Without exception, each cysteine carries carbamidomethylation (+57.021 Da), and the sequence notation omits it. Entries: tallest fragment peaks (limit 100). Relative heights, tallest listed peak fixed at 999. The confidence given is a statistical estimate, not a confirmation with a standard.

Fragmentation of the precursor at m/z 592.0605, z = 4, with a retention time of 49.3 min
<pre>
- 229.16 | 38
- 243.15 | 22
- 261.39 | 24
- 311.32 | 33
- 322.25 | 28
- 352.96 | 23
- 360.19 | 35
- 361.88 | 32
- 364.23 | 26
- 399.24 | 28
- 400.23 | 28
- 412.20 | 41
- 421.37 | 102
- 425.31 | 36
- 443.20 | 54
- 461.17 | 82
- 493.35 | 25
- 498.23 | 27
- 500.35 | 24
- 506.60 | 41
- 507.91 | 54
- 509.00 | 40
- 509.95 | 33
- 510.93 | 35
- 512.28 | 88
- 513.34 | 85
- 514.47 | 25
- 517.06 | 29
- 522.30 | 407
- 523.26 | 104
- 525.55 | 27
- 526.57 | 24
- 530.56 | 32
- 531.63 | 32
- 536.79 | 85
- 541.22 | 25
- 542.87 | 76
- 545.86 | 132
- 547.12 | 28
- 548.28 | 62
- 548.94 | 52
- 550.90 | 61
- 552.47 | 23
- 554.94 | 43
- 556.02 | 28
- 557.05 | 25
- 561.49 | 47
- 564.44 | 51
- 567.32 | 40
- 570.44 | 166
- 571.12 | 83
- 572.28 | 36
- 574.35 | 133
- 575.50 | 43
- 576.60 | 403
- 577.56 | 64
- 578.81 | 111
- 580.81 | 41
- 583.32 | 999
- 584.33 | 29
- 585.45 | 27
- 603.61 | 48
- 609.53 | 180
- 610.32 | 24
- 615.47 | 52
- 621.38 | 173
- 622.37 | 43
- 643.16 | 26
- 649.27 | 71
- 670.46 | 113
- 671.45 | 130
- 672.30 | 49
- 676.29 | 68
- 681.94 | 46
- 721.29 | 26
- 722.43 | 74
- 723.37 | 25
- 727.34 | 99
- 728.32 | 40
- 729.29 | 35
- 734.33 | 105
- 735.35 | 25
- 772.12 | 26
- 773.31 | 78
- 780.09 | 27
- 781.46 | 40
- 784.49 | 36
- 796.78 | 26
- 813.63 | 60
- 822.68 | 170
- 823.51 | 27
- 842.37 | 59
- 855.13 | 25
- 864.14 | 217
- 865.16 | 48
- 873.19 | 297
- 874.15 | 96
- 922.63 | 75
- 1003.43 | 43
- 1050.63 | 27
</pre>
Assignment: SVHVKDGGSFPKTDSTTVTVRF [99%]
Modifications: none
Molecular formula: C104H165N29O34
Calculated mass: 2364.2074 Da
Share of listed intensity explained: 24%
Backbone bonds with an ion: 7 of 21
Precursor neutral mass: 2364.213 Da
Order not shown by the fragments: S1-V2, H3-T16
Fragment matches: [(322.25, "y2"), (421.37, "y3"), (522.30, "y4"), (621.38, "y5"), (722.43, "y6"), (727.34, "y20 3+"), (822.68, "b16 2+"), (873.19, "b17 2+"), (734.33, "b21 3+"), (864.14, "b17-H2O 2+"), (523.26, "y4 13C"), (622.37, "y5 13C")]

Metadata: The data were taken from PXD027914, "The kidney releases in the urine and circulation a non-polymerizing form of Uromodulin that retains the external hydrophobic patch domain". The sample originates from Homo sapiens. Proteolysis was carried out with chymotrypsin. Fragmentation used: CID. Expect fragment mass errors of up to 0.5 m/z.